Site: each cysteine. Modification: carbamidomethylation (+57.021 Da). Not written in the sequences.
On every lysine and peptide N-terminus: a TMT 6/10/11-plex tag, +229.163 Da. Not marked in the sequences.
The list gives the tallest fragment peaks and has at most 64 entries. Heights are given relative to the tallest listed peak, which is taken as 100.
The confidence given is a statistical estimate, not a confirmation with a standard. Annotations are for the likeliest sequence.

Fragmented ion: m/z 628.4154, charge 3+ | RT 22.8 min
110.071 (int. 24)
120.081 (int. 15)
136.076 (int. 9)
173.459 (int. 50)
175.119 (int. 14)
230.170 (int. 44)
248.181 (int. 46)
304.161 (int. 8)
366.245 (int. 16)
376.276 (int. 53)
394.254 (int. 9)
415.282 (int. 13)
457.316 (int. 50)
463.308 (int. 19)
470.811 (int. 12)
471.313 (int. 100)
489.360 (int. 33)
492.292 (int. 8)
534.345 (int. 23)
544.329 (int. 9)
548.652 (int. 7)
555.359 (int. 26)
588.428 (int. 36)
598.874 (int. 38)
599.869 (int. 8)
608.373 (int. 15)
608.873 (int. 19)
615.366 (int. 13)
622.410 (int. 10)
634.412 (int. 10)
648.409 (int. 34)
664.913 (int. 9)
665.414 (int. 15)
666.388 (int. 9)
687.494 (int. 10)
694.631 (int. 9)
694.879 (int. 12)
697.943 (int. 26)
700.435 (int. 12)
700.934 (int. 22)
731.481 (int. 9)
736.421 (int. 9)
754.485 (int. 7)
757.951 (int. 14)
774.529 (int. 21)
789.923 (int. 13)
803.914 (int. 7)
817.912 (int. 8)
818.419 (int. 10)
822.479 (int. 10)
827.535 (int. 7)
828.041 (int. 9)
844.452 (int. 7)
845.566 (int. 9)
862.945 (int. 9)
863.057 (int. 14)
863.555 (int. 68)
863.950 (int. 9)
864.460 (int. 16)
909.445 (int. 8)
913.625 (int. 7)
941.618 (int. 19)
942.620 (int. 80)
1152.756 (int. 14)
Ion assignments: 230.170 [whole tag]; 366.245 [b3^2+]; 376.276 [y1]; 471.313 [b5^2+]; 489.360 [y2]; 555.359 [b7^2+]; 588.428 [y3]; 598.874 [b8^2+]; 622.410 [precursor-H2O^3+]; 648.409 [b9^2+]; 687.494 [y4]; 697.943 [b10^2+]; 731.481 [b3]; 754.485 [b11^2+]; 774.529 [y5]; 845.566 [y6]; 913.625 [a5]; 941.618 [b5]; 942.620 [y7]; 1152.756 [y9]
Assignment: SGKPIPASVVLK
How sure: high
Could also be: -
Calculated mass: 1882.2224 Da; Cleavages seen: 8 of 11; Source protein: A-kinase anchor protein 4 (AKAP4, Q5JQC9); Residues: 357-368; Species: Homo sapiens; Observed mass: 1882.224 Da; Specificity: one end was not made by the enzyme

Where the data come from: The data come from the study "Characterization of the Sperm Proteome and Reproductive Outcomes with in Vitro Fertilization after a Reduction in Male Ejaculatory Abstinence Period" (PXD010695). The sample under study is from Homo sapiens. Sperm proteins digested with trypsin; label-free LC-MS/MS proteomics and analysis of lysine modifications (trimethyl, butyryl, propionyl, malonyl). The protease here was trypsin. Precursors were fragmented using HCD; instrument: Orbitrap Fusion.